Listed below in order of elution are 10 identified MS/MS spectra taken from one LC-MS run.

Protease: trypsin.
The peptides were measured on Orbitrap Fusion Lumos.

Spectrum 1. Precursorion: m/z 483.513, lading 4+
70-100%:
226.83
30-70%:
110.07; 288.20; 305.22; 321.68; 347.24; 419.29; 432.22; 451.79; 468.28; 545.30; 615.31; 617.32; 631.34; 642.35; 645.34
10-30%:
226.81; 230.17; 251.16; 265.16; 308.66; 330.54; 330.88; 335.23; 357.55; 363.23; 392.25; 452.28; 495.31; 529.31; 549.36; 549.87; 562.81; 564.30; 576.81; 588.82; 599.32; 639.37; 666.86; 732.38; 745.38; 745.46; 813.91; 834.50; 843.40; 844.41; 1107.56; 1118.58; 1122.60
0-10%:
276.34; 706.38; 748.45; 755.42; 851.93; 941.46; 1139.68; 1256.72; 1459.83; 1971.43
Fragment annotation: [(468.28, "b1"), (545.30, "y4"), (642.35, "y5"), (617.32, "y11^2"), (432.22, "y3"), (645.34, "b9^2"), (305.22, "tag ion"), (110.07, "H immonium"), (321.68, "y5^2"), (599.32, "b2"), (666.86, "y12^2"), (576.81, "b8^2"), (732.38, "y13^2"), (588.82, "y10^2"), (755.42, "b4")]
Top candidate: [+304.2071]-YMVGGRPSHPLQER (prob. 99%)
Elemental formula: C78[13C]7H136N24[15N]2O23S
Calculated monoisotopic mass: 1930.0168 Da
Intensity explained: 37%
Bonds covered: 8 of 13
Residues the ladder does not order: G5-S8, Q12-R14

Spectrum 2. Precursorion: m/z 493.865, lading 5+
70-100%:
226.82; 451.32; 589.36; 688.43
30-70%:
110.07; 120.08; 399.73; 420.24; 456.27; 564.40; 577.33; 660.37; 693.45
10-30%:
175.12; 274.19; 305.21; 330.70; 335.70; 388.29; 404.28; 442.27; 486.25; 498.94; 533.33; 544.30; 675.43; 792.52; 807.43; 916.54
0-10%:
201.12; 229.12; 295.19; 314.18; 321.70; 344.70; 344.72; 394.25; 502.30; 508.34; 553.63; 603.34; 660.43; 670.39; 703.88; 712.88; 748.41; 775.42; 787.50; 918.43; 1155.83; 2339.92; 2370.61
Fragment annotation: [(660.37, "y6"), (420.24, "b1"), (110.07, "H immonium"), (120.08, "F immonium"), (533.33, "b2"), (305.21, "tag ion"), (274.19, "y2"), (486.25, "b5^2"), (175.12, "y1"), (807.43, "y7"), (498.94, "y13^3"), (335.70, "b3^2"), (502.30, "y4"), (670.39, "b3"), (712.88, "b9^2"), (703.88, "b9-H2O^2"), (603.34, "y5"), (553.63, "b11^3")]
Top candidate: [+304.2071]-DLHWDIRPSPHFGTVEVR (prob. 99%)
Elemental formula: C106[13C]7H170N30[15N]2O30
Calculated monoisotopic mass: 2464.2936 Da
Intensity explained: 29%
Bonds covered: 11 of 17
Residues the ladder does not order: W4-D5, I6-S9, P10-H11, V15-E16
Likely co-fragmented peptide: [+304.2071]-VGQVVELK[+304.2071] (3+), giving y1 451.32, y2 564.40, b3 589.36, b4 688.43, y3 693.45, b5 787.50, y4 792.52, b6 916.54

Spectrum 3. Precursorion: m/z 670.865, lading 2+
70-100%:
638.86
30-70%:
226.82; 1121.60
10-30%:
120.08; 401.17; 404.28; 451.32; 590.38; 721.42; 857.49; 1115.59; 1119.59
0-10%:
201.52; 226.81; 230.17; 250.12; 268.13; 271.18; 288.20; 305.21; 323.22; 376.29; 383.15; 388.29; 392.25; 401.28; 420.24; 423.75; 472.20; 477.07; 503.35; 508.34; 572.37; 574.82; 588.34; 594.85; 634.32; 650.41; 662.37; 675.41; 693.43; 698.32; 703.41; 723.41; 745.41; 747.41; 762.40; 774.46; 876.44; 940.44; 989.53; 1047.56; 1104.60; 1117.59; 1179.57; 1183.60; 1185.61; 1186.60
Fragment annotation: [(638.86, "precursor-CH4SO^2"), (857.49, "y7-CH4SO"), (876.44, "b5-CH4SO"), (392.25, "a1"), (420.24, "b1"), (774.46, "y6"), (401.28, "y3"), (305.21, "tag ion"), (989.53, "b6-CH4SO"), (634.32, "b3-CH4SO"), (271.18, "y2-NH3"), (747.41, "b4-CH4SO"), (288.20, "y2"), (698.32, "b3"), (940.44, "b5")]
Top candidate: [+304.2071]-DM[+15.9949]MIEILR (prob. 85%) or [+304.2071]-DMM[+15.9949]IEILR (prob. 5%)
The doubt is over which residue is modified.
Elemental formula: C51[13C]7H102N12[15N]2O17S2
Calculated monoisotopic mass: 1339.7164 Da
Intensity explained: 32%
Bonds covered: 5 of 7
Residues the ladder does not order: I4-E5, L7-R8

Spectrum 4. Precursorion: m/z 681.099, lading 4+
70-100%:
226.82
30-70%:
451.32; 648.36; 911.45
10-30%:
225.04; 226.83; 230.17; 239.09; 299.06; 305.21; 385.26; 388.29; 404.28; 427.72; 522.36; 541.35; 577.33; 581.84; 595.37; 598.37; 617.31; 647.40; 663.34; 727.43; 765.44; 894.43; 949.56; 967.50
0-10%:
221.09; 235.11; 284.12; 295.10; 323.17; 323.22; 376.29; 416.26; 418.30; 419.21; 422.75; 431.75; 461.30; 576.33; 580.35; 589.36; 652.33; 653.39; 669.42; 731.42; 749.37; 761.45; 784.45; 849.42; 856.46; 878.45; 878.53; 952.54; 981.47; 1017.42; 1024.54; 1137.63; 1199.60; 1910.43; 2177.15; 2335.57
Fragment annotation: [(911.45, "b6"), (765.44, "y7"), (385.26, "y3"), (949.56, "y9"), (663.34, "y13^2"), (894.43, "b6-NH3"), (541.35, "y5"), (305.21, "tag ion"), (1137.63, "y11"), (1024.54, "b7"), (749.37, "y15^2"), (878.53, "y8"), (849.42, "y17^2")]
Top candidate: [+304.2071]-YNTNGGIVTGDGMGMALSHGVPLR (prob. 90%)
Elemental formula: C110[13C]7H190N32[15N]2O36S2
Calculated monoisotopic mass: 2720.3699 Da
Intensity explained: 20%
Bonds covered: 10 of 23
Residues the ladder does not order: Y1-G6, V8-T9, G10-D11, G12-M13, G14-M15, S18-H19, G20-V21, P22-R24

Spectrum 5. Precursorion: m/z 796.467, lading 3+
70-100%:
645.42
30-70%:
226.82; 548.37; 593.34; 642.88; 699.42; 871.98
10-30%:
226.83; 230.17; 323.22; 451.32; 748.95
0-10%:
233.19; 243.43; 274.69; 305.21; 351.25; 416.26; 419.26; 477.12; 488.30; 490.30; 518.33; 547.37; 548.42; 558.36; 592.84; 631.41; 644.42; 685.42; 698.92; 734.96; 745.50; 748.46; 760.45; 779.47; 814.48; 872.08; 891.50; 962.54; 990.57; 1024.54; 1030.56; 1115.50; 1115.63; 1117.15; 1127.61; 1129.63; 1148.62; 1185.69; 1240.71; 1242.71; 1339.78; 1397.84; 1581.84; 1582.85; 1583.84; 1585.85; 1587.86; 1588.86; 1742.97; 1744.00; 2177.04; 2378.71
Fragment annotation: [(645.42, "y3"), (593.34, "b5^2"), (699.42, "b7^2"), (871.98, "b10^2"), (548.37, "y2"), (642.88, "b6^2"), (451.32, "y1"), (748.95, "b8^2"), (323.22, "y3^2"), (760.45, "y4"), (274.69, "y2^2"), (305.21, "tag ion"), (1185.69, "b5"), (814.48, "b9^2"), (1742.97, "b10"), (1397.84, "b7"), (990.57, "y6"), (891.50, "y5")]
Top candidate: [+304.2071]-GEK[+304.2071]FDVIVMDPPK[+304.2071] (prob. 99%)
Elemental formula: C91[13C]21H182N18[15N]6O29S
Calculated monoisotopic mass: 2386.3752 Da
Intensity explained: 65%
Bonds covered: 8 of 12
Residues the ladder does not order: G1-D5

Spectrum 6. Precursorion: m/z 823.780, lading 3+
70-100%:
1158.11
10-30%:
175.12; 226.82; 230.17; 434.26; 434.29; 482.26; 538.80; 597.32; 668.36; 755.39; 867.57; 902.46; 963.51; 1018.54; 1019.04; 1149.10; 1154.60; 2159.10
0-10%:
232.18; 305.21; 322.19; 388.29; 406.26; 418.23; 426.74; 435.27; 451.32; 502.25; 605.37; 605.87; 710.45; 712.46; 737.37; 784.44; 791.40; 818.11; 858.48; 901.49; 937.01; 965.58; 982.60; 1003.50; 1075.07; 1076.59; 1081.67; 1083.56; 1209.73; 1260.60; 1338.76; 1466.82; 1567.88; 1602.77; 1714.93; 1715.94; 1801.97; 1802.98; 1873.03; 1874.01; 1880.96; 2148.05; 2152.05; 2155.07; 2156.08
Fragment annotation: [(434.29, "y4^2"), (434.26, "b1"), (755.39, "b4"), (867.57, "y4"), (1019.04, "y14^2 M+1"), (668.36, "b3"), (175.12, "y1"), (902.46, "b5"), (1018.54, "y14^2"), (597.32, "b2"), (1567.88, "y10"), (1003.50, "b6"), (737.37, "b4-H2O"), (1338.76, "y8"), (1802.98, "y12 M+1"), (818.11, "precursor-NH3^3"), (982.60, "y5"), (1209.73, "y7"), (322.19, "y2"), (1715.94, "y11 M+1"), (1466.82, "y9"), (1801.97, "y12"), (1260.60, "b8"), (305.21, "tag ion"), (1714.93, "y11"), (435.27, "y3"), (1081.67, "y6"), (1602.77, "b11"), (605.87, "y7^2 M+1"), (901.49, "y12^2"), (605.37, "y7^2"), (937.01, "y13^2"), (784.44, "y10^2"), (965.58, "y5-NH3"), (1873.03, "y13"), (406.26, "a1")]
Top candidate: [+304.2071]-EYASFTQEQVDK[+304.2071]IFR (prob. 99%)
Elemental formula: C100[13C]14H175N23[15N]4O33
Calculated monoisotopic mass: 2468.3197 Da
Intensity explained: 50%
Bonds covered: 14 of 14
Residues the ladder does not order: none

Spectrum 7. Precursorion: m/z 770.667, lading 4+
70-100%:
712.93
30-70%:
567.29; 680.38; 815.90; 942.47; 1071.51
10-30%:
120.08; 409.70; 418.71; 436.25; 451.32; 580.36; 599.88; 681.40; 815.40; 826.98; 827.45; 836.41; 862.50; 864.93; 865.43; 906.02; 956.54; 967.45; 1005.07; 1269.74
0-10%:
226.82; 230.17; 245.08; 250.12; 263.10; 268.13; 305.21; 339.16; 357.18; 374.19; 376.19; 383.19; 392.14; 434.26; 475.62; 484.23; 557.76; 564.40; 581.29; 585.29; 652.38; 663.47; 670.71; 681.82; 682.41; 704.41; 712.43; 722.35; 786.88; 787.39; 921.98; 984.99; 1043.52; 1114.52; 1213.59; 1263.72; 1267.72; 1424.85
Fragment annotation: [(712.93, "y9^2"), (680.38, "b3"), (1071.51, "b6"), (942.47, "b5"), (567.29, "b2"), (451.32, "y1"), (120.08, "F immonium"), (906.02, "y13^2"), (1005.07, "y15^2"), (826.98, "y11^2"), (827.45, "b4"), (436.25, "b1"), (956.54, "y14^2"), (862.50, "y12^2"), (599.88, "y7^2"), (564.40, "y2"), (263.10, "internal-FD"), (245.08, "internal-DE"), (1043.52, "a6"), (663.47, "y3"), (305.21, "tag ion"), (704.41, "y9-NH3^2"), (585.29, "internal-PTSALD"), (652.38, "a3"), (475.62, "y9^3"), (392.14, "internal-FDE"), (1424.85, "y9"), (376.19, "internal-LFD"), (357.18, "internal-PTSA")]
Top candidate: [+304.2071]-MMLFDEPTSALDPELRHEVLK[+304.2071] (prob. 99%)
Elemental formula: C125[13C]14H225N29[15N]4O40S2
Calculated monoisotopic mass: 3078.6379 Da
Intensity explained: 59%
Bonds covered: 15 of 20
Residues the ladder does not order: L11-D12, P13-E14, L15-E18

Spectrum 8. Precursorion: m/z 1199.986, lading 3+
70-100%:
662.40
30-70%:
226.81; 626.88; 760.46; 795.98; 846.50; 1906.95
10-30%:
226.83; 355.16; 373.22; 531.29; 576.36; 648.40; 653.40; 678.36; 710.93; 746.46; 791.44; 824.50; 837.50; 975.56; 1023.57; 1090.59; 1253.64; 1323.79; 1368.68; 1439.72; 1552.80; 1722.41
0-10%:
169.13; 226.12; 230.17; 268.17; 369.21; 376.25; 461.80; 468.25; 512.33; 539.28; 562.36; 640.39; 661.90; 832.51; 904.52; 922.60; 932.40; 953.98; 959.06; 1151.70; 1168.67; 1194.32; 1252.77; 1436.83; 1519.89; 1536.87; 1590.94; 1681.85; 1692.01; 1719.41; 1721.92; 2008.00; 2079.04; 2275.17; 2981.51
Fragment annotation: [(662.40, "b8^2"), (795.98, "b11^2"), (760.46, "b10^2"), (846.50, "b12^2"), (1906.95, "y17"), (626.88, "b7^2"), (975.56, "y9"), (1439.72, "y13"), (1323.79, "b8"), (1253.64, "y11"), (678.36, "y6"), (1368.68, "y12"), (576.36, "b6^2"), (355.16, "internal-PQE"), (648.40, "internal-GGK[+304.2071]T"), (791.44, "y7"), (653.40, "b8-H2O^2"), (1090.59, "y10"), (710.93, "b9^2"), (1552.80, "y14"), (837.50, "b12-H2O^2"), (1023.57, "b15^2"), (531.29, "y5"), (373.22, "y3"), (1692.01, "b12"), (1681.85, "y15"), (226.12, "internal-PQ"), (376.25, "b1"), (1194.32, "precursor-NH3^3"), (904.52, "y8"), (1590.94, "b11"), (2008.00, "y18"), (1151.70, "b6"), (1519.89, "b10"), (468.25, "internal-PQEL"), (2275.17, "y21"), (268.17, "internal-APV"), (369.21, "internal-TAPV"), (922.60, "b4"), (2079.04, "y19"), (953.98, "y17^2"), (539.28, "internal-PQELA"), (461.80, "b4^2"), (512.33, "b5^2"), (959.06, "b14^2")]
Top candidate: [+304.2071]-AGGK[+304.2071]TQTAPVATPQELADYDAIIFGTPTR (prob. 99%)
Elemental formula: C148[13C]14H259N37[15N]4O50
Calculated monoisotopic mass: 3596.9336 Da
Intensity explained: 79%
Bonds covered: 22 of 28
Residues the ladder does not order: G2-K4, P13-Q14, G25-T26, P27-R29

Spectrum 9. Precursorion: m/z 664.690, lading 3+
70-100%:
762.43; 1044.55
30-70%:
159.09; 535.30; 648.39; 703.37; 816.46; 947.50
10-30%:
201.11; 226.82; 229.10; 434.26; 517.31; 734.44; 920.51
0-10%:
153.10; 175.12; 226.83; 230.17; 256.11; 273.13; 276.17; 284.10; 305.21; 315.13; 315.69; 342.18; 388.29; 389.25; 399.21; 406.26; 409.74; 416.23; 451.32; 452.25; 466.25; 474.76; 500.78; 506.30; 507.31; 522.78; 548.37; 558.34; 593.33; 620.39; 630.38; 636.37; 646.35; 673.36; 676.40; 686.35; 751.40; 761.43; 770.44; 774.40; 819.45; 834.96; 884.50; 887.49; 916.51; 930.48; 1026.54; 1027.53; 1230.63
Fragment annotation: [(762.43, "b4"), (1044.55, "y9"), (159.09, "W immonium"), (703.37, "y6"), (816.46, "y7"), (535.30, "b2"), (947.50, "y8"), (648.39, "b3"), (434.26, "b1"), (229.10, "internal-PM"), (734.44, "a4"), (201.11, "internal-PM-CO"), (517.31, "y4"), (522.78, "y9^2"), (646.35, "y5"), (620.39, "a3"), (175.12, "y1"), (342.18, "internal-PMI"), (305.21, "tag ion"), (315.13, "internal-GEQ"), (1027.53, "y9-NH3"), (630.38, "b3-H2O"), (276.17, "y2"), (1230.63, "y10"), (389.25, "y3"), (686.35, "y6-NH3"), (507.31, "a2"), (1026.54, "y9-H2O"), (930.48, "y8-NH3"), (399.21, "internal-PMIG"), (406.26, "a1")]
Top candidate: [+304.2071]-ETLNWPMIGEQLTR (prob. 99%)
Elemental formula: C82[13C]7H143N21[15N]2O26S
Calculated monoisotopic mass: 1991.0471 Da
Intensity explained: 80%
Bonds covered: 13 of 13
Residues the ladder does not order: none

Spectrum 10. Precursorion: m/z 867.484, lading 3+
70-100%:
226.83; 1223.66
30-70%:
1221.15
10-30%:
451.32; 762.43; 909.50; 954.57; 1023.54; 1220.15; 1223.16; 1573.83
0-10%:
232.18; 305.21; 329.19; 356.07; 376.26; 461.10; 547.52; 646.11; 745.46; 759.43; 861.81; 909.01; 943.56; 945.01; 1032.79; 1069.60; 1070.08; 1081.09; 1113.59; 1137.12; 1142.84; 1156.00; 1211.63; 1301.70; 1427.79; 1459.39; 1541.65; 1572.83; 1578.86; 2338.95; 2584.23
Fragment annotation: [(762.43, "b5"), (909.50, "b15^2 M+1"), (954.57, "y10"), (1023.54, "b18^2"), (329.19, "y3"), (909.01, "b15^2"), (376.26, "b1"), (1069.60, "y11"), (861.81, "precursor-NH3^3"), (305.21, "tag ion")]
Top candidate: [+304.2071]-ASGLEVSENAIRDGIASAILPGR (prob. 90%)
Elemental formula: C105[13C]7H191N31[15N]2O37
Calculated monoisotopic mass: 2599.4254 Da
Intensity explained: 19%
Bonds covered: 7 of 22
Residues the ladder does not order: S2-E5, V6-R12, G14-I15, A16-A18, P21-R23